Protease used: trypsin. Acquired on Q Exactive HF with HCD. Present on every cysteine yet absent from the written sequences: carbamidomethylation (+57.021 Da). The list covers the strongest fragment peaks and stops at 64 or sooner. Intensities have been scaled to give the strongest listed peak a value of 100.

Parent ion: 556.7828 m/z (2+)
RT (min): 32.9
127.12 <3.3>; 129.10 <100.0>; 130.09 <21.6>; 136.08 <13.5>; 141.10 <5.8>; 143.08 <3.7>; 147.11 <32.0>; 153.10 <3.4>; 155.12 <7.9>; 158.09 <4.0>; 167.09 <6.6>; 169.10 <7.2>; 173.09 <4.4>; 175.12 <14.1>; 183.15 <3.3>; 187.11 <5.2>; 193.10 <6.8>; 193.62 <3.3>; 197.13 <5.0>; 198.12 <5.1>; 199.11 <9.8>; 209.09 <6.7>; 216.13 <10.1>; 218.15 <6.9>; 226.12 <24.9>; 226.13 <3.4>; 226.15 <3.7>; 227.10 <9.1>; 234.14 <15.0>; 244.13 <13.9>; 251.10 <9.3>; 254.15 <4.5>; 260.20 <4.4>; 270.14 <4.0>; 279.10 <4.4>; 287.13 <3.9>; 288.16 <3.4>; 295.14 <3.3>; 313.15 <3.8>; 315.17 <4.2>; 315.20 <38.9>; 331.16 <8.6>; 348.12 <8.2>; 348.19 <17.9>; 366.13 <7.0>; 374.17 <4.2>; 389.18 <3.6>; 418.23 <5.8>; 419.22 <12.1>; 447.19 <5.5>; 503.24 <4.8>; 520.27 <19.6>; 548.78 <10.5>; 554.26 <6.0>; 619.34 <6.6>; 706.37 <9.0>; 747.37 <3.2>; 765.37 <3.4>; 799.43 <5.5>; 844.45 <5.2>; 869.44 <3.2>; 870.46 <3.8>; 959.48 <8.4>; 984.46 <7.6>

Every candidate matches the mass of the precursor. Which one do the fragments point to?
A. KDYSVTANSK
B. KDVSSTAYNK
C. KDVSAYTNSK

A; KDYSVTANSK. b and y ions that find a matching peak: 11 for A, 4 for B and 7 for C.

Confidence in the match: 99%
Matched peaks: 147.11 [y1] | 234.14 [y2] | 348.19 [y3] | 419.22 [y4] | 520.27 [y5] | 619.34 [y6] | 706.37 [y7] | 869.44 [y8] | 984.46 [y9] | 244.13 [b2] | 765.37 [b7] | 129.10 [y1-H2O] | 130.09 [y1-NH3] | 331.16 [y3-NH3] | 503.24 [y5-NH3] | 226.12 [b2-H2O] | 227.10 [b2-NH3] | 389.18 [b3-H2O] | 747.37 [b7-H2O] | 216.13 [a2] | 270.14 [internal-SVT-H2O] | 287.13 [internal-TAN] | 288.16 [internal-SVT] | 348.12 [internal-DYS-H2O] | 366.13 [internal-DYS] | 374.17 [internal-TANS] | 136.08 [Y immonium]